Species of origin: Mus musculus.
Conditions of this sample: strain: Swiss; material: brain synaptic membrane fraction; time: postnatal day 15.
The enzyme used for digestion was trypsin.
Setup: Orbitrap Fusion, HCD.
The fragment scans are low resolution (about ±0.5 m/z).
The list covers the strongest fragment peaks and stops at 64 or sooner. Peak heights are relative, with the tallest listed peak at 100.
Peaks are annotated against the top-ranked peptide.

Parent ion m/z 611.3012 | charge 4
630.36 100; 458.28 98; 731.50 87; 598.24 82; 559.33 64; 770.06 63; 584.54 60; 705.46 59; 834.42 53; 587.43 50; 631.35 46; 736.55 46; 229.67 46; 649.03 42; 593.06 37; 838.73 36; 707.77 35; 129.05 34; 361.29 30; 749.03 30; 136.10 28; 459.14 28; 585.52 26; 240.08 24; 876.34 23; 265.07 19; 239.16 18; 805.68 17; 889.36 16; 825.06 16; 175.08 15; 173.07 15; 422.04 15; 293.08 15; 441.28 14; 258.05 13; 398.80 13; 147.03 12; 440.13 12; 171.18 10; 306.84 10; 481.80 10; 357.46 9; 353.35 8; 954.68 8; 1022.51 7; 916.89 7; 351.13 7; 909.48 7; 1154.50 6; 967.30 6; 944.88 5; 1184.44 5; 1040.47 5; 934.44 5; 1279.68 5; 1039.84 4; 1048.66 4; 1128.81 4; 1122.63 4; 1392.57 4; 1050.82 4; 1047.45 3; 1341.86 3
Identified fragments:
y1 +R: 175.08
y3 +SV: 361.29
y4 +P: 458.28
y5 +T: 559.33
y6 +A: 630.36
y7 +T: 731.50
b2^2 +QK: 129.05
b5^2 +EAG: 258.05
b8^2 +LSQ: 422.04
b12^2: 649.03
b13^2 +L: 705.46
b14^2 +S: 749.03
b15^2 +N: 805.68
y4-NH3: 441.28
b2-H2O: 239.16
b2-NH3: 240.08
b10-H2O: 1048.66
b13-NH3: 1392.57
b4-NH3 or y4-H2O: 440.13
y4 13C: 459.14
Assignment: QKEAGLSQSHDDLSNTTATPSVR [99%]
Mods: none
Calculated mass: 2441.1783 Da
Backbone bonds with an ion: 13 of 22
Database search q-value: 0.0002
Measured neutral mass: 2441.176 Da
Order taken from the database: Q1-K2, E3-G5, L6-Q8, S9-D12, S21-V22